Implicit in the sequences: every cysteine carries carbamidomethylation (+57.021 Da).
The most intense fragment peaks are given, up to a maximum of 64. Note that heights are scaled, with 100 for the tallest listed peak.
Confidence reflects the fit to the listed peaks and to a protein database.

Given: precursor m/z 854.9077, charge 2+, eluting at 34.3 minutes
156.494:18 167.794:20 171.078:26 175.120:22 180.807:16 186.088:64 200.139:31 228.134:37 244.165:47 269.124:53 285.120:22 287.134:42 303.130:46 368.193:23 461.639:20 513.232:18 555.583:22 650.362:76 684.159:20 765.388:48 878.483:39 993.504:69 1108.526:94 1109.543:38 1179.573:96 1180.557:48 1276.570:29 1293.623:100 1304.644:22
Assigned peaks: y1 +R (175.120), y5 (650.362), y6 +D (765.388), y7 +I (878.483), y8 +D (993.504), y9 +D (1108.526), y10 +A (1179.573), y11 +N (1293.623), b3 +STN (303.130), y11-17 (1276.570), b2-18 (171.078), b3-18 (285.120), b5-17 (513.232), int(NA) (186.088), int(NL-28) (200.139), int(NL) (228.134)
What it could be: {"STNLNADDIDFTNLR": 0.99}
Mods: none
Formula: C71H113N21O28
Theoretical neutral mass: 1707.8064 Da
Intensity explained: 68%
Precursor neutral mass: 1707.801 Da
Order not fixed by the main ion series: S1-N3, F11-L14

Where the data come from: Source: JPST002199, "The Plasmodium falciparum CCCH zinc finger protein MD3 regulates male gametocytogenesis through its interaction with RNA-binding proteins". Recorded for this sample: organism: Plasmodium falciparum. Proteins were digested with trypsin. The fragmentation method was HCD.